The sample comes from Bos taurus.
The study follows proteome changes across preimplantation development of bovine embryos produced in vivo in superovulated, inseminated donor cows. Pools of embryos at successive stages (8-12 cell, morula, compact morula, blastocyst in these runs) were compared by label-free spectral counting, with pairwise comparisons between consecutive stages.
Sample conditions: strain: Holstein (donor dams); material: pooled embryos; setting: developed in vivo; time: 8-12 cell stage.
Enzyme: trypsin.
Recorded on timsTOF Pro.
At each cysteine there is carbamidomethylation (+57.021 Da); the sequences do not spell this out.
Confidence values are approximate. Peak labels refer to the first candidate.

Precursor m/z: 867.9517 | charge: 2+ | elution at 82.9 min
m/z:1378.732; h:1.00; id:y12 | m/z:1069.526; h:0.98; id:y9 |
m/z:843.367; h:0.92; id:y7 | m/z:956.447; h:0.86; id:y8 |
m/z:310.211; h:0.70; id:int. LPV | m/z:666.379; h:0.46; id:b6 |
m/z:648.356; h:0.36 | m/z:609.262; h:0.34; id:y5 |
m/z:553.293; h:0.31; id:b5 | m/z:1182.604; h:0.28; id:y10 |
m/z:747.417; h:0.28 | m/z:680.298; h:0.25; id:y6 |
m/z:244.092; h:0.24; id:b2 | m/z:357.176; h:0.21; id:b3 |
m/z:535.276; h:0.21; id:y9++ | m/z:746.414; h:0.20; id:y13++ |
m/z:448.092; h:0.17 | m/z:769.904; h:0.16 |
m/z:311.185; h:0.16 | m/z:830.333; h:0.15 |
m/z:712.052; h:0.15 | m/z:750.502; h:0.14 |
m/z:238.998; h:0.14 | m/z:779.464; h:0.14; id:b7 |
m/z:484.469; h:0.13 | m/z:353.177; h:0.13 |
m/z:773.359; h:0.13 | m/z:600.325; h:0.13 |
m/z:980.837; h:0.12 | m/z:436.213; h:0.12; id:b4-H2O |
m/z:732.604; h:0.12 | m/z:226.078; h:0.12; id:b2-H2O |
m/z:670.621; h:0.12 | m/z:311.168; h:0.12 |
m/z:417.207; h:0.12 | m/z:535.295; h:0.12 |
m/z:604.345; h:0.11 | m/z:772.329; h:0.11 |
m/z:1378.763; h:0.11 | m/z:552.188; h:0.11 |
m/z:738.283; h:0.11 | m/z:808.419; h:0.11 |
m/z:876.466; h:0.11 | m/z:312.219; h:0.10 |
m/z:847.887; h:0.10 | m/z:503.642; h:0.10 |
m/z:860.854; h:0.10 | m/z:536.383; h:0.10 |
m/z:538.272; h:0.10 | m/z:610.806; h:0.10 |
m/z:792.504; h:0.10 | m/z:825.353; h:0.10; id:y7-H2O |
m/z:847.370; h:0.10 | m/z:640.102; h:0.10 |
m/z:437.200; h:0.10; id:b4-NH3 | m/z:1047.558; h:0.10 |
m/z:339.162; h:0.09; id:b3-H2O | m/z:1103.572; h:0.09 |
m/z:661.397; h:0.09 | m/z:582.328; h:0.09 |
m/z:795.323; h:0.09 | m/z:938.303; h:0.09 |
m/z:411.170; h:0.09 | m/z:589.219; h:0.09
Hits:
  ENLPVIILYAEM(+15.99)GTR	near certain, 99%
PTMs: oxidation on M12; Mass error: -7.7 ppm; Bonds covered: 8 of 14; From protein: UDP-glucose ceramide glucosyltransferase-like 1 (UGGT2, A0AAA9RVW3); Protein's organism: Bos taurus; Observed mass: 1733.889 Da